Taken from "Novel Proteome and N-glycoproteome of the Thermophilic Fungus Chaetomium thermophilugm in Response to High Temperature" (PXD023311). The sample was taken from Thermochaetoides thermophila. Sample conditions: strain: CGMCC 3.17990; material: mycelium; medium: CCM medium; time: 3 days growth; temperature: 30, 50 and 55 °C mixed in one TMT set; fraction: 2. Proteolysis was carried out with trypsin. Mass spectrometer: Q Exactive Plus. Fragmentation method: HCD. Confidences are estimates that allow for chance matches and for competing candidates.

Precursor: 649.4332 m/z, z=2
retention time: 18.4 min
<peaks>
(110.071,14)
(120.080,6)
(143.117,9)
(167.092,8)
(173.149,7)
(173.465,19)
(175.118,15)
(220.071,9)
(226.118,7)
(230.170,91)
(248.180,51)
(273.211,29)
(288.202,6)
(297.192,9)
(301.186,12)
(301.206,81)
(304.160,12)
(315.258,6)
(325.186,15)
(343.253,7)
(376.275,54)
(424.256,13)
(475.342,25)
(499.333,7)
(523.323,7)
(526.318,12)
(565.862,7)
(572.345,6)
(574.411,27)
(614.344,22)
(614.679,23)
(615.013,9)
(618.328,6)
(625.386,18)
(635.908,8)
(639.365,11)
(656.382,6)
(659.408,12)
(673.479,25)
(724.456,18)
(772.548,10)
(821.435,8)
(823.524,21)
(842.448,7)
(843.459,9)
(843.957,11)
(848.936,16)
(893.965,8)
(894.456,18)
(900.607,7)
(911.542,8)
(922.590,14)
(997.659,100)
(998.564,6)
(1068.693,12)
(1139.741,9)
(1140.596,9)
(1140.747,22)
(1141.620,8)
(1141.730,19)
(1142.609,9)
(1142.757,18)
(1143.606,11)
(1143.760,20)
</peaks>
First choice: (tmt)-APGAVVVVK(tmt)
Confidence: very high, 99%
Modified residues: a TMT 6/10/11-plex tag on the N-terminus and a TMT 6/10/11-plex tag on K9; Matched intensity: 53%; Cleavages seen: 7 of 8; From protein: Urease (CTHT_0060560, G0SF25); Species: Chaetomium thermophilum; Observed mass: 1296.852 Da; Residues the ladder does not order: G3-A4
Peak labels: internal PGA 226.118 | tag ion 230.170 | a1 273.211 | b1 301.206 | internal PGAV 325.186 | y1 376.275 | internal PGAVV 424.256 | y2 475.342 | y8²⁺ 499.333 | internal PGAVVV 523.323 | b4 526.318 | y3 574.411 | b5 625.386 | y4 673.479 | b6 724.456 | y5 772.548 | b7 823.524 | y7 900.607 | b8 922.590 | y8 997.659